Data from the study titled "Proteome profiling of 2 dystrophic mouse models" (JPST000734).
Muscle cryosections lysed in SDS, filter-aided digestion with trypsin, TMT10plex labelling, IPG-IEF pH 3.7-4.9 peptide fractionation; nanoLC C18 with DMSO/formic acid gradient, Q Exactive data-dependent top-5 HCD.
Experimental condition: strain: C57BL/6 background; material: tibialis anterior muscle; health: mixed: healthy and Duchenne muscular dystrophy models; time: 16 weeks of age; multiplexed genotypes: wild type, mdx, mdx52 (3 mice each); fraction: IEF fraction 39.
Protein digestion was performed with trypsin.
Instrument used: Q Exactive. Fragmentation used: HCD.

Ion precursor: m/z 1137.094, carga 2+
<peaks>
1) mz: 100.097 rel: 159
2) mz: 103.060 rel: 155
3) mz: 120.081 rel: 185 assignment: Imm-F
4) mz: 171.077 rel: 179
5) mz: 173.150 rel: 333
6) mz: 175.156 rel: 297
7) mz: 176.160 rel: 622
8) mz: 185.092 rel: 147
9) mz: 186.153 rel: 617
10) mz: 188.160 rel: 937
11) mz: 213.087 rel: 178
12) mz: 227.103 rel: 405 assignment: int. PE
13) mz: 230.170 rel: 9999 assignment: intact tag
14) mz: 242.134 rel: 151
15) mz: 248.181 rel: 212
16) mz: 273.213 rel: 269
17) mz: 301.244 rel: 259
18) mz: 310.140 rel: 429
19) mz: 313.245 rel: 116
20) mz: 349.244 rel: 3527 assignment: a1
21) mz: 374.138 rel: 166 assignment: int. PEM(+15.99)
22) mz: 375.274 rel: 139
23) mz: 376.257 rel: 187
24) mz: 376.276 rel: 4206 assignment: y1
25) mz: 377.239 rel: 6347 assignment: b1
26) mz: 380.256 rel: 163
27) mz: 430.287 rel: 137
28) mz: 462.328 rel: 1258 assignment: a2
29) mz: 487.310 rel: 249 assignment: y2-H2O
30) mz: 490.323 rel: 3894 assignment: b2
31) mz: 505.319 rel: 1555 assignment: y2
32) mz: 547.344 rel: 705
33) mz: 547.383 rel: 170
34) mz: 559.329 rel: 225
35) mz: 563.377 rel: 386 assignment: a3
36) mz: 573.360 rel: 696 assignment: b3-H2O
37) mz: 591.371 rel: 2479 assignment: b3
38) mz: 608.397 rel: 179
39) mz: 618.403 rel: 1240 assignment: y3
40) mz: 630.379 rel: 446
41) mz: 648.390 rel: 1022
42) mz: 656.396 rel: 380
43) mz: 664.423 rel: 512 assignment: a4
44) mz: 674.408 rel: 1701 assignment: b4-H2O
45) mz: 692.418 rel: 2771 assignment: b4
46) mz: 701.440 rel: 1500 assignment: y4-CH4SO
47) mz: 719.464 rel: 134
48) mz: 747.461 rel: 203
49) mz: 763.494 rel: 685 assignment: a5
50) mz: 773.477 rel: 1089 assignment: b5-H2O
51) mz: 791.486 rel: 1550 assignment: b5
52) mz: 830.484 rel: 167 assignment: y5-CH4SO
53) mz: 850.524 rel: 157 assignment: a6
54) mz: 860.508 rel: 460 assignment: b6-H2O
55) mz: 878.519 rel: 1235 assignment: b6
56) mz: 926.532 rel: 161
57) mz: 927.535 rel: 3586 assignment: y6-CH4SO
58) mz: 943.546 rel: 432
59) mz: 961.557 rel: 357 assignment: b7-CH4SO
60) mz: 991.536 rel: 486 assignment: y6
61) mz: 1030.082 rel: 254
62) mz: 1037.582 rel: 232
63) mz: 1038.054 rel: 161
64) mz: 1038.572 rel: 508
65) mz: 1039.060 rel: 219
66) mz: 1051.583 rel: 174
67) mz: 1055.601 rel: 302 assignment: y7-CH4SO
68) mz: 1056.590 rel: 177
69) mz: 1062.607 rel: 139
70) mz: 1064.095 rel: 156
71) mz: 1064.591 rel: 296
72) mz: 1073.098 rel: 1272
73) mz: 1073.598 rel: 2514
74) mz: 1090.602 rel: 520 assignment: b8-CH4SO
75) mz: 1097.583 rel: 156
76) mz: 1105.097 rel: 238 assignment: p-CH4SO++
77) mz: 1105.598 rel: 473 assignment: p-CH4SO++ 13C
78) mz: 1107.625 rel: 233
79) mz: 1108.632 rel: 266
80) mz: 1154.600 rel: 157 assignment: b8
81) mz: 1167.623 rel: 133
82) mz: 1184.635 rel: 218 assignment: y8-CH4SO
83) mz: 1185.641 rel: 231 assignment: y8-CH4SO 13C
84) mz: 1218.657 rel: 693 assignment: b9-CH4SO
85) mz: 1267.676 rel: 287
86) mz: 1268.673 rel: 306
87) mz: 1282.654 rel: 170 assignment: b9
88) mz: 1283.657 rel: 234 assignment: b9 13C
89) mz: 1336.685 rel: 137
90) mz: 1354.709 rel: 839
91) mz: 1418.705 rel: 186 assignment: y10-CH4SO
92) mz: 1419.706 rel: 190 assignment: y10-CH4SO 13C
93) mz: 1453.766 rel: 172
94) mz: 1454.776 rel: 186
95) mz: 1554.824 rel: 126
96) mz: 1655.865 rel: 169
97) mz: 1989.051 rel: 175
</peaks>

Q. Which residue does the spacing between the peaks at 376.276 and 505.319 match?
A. Difference 129.043, in line with glutamate (E) (residue mass 129.043).

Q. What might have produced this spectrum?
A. (+229.16)-FLTTVSM(+15.99)EQPEM(+15.99)LEK(+229.16)
P(correct): 99%

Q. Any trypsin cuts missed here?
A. No, none.